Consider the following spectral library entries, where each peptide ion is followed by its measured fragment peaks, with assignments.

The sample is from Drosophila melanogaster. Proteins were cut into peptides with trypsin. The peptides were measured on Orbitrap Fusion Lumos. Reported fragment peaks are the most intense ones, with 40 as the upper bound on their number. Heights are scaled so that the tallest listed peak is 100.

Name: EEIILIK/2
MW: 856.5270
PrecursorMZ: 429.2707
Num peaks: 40
98.983 6
102.054 3 a1
129.101 6 y1-H2O
130.085 7 y1-NH3
147.112 23 y1
149.044 11
167.054 6
167.080 2
178.176 2
195.076 6
199.180 17 internal-II-CO
208.952 9
213.086 6
225.042 3
227.175 16 internal-II
231.097 8 a2
241.081 8 b2-H2O
242.187 2 y2-H2O
259.090 4 b2
260.196 26 y2
318.925 2
324.990 2
326.171 6
340.260 10 internal-IIL
341.018 31
343.000 4
354.166 9 b3-H2O
356.220 2 internal-EII
359.028 100
372.176 2 b3
373.281 44 y3
439.257 6
467.249 8 b4-H2O
486.205 2
486.365 35 y4
599.448 23 y5
601.377 2
672.439 2
714.463 2
728.484 3 y6
Match confidence: confident

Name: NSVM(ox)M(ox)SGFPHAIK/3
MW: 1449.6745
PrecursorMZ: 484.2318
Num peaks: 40
129.102 13 y1-H2O
130.085 11 y1-NH3
147.111 18 y1
156.076 10
157.060 11
159.112 11
166.086 10
174.086 22 a2
202.082 13 b2
235.118 14 internal-PH
260.197 17 y2
283.178 12 y5++
306.155 10 internal-PHA
331.233 16 y3
399.202 11
419.205 41
446.183 10
468.300 10 y4
475.242 10
502.263 12 y9++
546.274 22
565.346 100 y5
566.333 31
586.203 10
659.365 15
693.327 12
712.415 19 y6
738.398 11
739.349 15
740.362 20
765.336 27
769.437 35 y7
837.385 21
856.461 47 y8
857.442 18
939.515 15
1003.503 27 y9
1004.491 11
1086.540 38 y10-CH4SO
1150.541 67 y10
Match confidence: confident

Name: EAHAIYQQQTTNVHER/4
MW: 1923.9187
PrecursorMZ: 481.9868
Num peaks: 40
175.115 14
238.632 9
240.096 19
304.160 24 y2
320.144 9
338.143 18 b3
391.170 43 b4-H2O
409.181 66 b4
441.218 76 y3
476.252 15 internal-AIYQ
483.739 33 y8-H2O++
494.267 11 a5
504.254 52 b5-H2O
522.264 94 b5
540.281 38 y4
547.768 26 y9-H2O++
603.288 9
629.296 8
654.329 69 y5
657.333 28 a6
667.312 12 b6-H2O
685.327 58 b6
702.355 9
755.378 78 y6
758.365 9
794.386 9 y13++
813.390 29 b7
856.424 100 y7
949.447 28
967.462 87 y8-NH3
984.490 18 y8
1060.489 10
1077.501 37
1094.526 16 y9-H2O
1095.520 82 y9-NH3
1189.528 23
1206.551 62
1222.569 14
1223.577 22 y10-NH3
1351.596 22
Match confidence: confident